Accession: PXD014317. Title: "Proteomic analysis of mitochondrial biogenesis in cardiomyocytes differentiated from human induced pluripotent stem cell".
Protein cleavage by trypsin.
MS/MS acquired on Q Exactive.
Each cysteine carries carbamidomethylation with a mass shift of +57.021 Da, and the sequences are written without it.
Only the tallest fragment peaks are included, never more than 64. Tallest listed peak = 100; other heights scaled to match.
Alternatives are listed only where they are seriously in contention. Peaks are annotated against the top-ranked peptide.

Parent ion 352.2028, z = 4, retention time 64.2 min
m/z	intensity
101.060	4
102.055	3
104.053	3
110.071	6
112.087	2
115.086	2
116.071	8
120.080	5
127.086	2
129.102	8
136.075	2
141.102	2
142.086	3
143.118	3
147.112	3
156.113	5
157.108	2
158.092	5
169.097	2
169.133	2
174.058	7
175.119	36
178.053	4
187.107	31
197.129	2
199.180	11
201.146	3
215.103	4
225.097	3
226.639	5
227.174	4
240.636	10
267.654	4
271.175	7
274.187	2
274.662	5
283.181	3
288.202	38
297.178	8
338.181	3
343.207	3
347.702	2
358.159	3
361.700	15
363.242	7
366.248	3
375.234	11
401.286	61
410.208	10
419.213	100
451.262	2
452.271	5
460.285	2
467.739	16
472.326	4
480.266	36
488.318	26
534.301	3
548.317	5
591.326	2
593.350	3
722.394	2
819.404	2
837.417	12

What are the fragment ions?
immonium E = 102.06; immonium H = 110.07; immonium R-NH3 = 112.09; b2-NH3++ = 120.08; int. PA-CO = 141.10; y1-H2O = 157.11; y1-NH3 = 158.09; int. PA = 169.10; y1 = 175.12; int. VS = 187.11; int. LI-CO = 199.18; y3++ = 201.15; int. SH = 225.10; int. LI = 227.17; b4++ = 240.64; y2-NH3 = 271.18; y2 = 288.20; b5++ = 297.18; int. SHI = 338.18; b3 = 343.21; precursor-H2O++++ = 347.70; int. IED = 358.16; b6++ = 361.70; y3 = 401.29; b7-H2O++ = 410.21; b7++ = 419.21; a4 = 452.27; b8++ = 467.74; y4 = 472.33; b4 = 480.27; b5 = 593.35; b6 = 722.39; b7-H2O = 819.40; b7 = 837.42

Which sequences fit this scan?
RVSHIEDPALIR
Estimated probability: 99%
Other candidates: nothing close